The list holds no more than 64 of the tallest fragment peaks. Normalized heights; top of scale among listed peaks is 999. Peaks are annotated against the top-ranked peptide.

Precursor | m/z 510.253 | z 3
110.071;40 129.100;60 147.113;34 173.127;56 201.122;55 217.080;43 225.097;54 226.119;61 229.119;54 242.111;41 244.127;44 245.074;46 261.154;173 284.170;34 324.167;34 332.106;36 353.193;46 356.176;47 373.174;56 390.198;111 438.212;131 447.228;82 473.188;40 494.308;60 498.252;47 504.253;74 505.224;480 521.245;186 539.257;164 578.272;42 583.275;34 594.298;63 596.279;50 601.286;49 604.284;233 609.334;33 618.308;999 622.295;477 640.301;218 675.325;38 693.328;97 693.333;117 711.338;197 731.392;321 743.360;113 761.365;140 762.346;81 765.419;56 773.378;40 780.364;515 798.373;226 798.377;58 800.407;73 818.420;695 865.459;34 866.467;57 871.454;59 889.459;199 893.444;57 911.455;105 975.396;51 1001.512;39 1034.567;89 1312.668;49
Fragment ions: 110.071 = immonium H, 129.100 = y_1-H2O, 147.113 = y_1, 173.127 = internal-SL-CO, 201.122 = internal-SL, 225.097 = b_2, 229.119 = internal-LD, 244.127 = y_2-NH3, 261.154 = y_2, 356.176 = b_8 2+, 373.174 = y_3-NH3, 390.198 = y_3, 438.212 = b_5, 447.228 = b_10-H2O 2+, 504.253 = p-H2O 3+, 505.224 = y_4, 521.245 = b_6-H2O, 539.257 = b_6, 601.286 = y_5-NH3, 618.308 = y_5, 622.295 = b_7-H2O, 640.301 = b_7, 693.333 = b_8-H2O, 711.338 = b_8, 731.392 = y_6, 780.364 = b_9-H2O, 798.373 = b_9, 800.407 = y_7-H2O, 818.420 = y_7, 871.454 = y_8-H2O, 889.459 = y_8, 893.444 = b_10-H2O, 911.455 = b_10
Candidates: {"HSGVGTTASLLDENK": "99%"}
PTMs: none
Molecular formula: C63H105N19O25
Monoisotopic mass: 1527.7529 Da
Intensity explained: 77%
Backbone bonds with an ion: 11 of 14
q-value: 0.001
Precursor neutral mass: 1527.737 Da
Order not fixed by the main ion series: H1-S2, G3-G5

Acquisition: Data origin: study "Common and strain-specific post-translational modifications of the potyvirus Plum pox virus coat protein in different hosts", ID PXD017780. Phosphorylation and O-GlcNAcylation of the Plum pox virus coat protein were mapped in virions purified from different hosts and virus strains. This run is a phosphopeptide-enriched sample of virions from Prunus persica infected with the PPV-5'BD-GFP clone. Sample conditions: material: purified virions; extract: phosphopeptide enrichment (IMAC). The proteins were cleaved with trypsin. What were the spectra measured on? TripleTOF 5600.